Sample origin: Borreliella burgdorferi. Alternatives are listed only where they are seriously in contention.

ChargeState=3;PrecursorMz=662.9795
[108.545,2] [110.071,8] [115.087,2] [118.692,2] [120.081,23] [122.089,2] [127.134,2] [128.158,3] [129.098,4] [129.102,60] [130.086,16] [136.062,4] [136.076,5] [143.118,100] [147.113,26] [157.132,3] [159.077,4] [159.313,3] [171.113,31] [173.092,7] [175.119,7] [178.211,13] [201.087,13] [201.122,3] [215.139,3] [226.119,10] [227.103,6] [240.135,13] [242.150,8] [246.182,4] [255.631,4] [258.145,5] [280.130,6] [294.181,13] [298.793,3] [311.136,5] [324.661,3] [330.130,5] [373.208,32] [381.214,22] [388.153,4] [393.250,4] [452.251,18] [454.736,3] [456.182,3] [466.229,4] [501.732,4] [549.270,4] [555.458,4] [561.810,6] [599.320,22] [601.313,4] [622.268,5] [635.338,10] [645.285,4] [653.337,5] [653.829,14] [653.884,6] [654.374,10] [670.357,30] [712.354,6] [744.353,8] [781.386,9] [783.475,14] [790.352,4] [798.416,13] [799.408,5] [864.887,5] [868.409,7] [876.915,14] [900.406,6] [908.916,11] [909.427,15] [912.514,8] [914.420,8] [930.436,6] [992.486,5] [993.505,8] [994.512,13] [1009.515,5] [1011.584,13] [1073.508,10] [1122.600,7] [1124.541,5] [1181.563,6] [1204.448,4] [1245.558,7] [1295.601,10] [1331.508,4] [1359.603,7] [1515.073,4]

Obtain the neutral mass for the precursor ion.
1985.917 Da, found by subtracting 1.00728 from the m/z and multiplying the difference by 3.

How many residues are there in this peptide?
It contains 18 residues.

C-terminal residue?
Residue: lysine (K).

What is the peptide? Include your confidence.
GIAEEKNGDM[Oxidation]QQAFASFK (prob. 99%)

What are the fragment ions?
imm. F 120.081
y(1)-H2O 129.102
y(1)-NH3 130.086
a(2) 143.118
y(1) 147.113
int AS 159.077
b(2) 171.113
int AE-CO 173.092
int AE 201.087
int EK-H2O 240.135
b(3) 242.150
int EK 258.145
y(2) 294.181
int AEE 330.130
y(3) 381.214
y(4) 452.251
y(8)-H2O++ 454.736
y(5) 599.320
y(6) 670.357
y(13)-CH4SO++ 712.354
y(13)++ 744.353
b(8)-H2O 781.386
y(7) 798.416
y(7) isotope 799.408
y(15)-NH3++ 864.887
y(16)-CH4SO++ 876.915
y(16)-NH3++ 900.406
y(16)++ 908.916
y(16)++ isotope 909.427
b(9) 914.420
y(9)-CH4SO 1009.515
y(9) 1073.508
y(10)-CH4SO 1124.541
y(11)-CH4SO 1181.563
y(11) 1245.558
y(12)-CH4SO 1295.601
y(12) 1359.603

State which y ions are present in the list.
y1, y2, y3, y4, y5, y6, y7, y9, y11, y12, y13 and y16.

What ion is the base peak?
m/z 143.118: a(2), the first 2 residues (GI), charge 1+, minus CO.

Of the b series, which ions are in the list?
b2, b3 and b9.

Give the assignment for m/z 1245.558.
Identity of m/z 1245.558: y(11) - the last 11 residues (GDMQQAFASFK), charge 1+.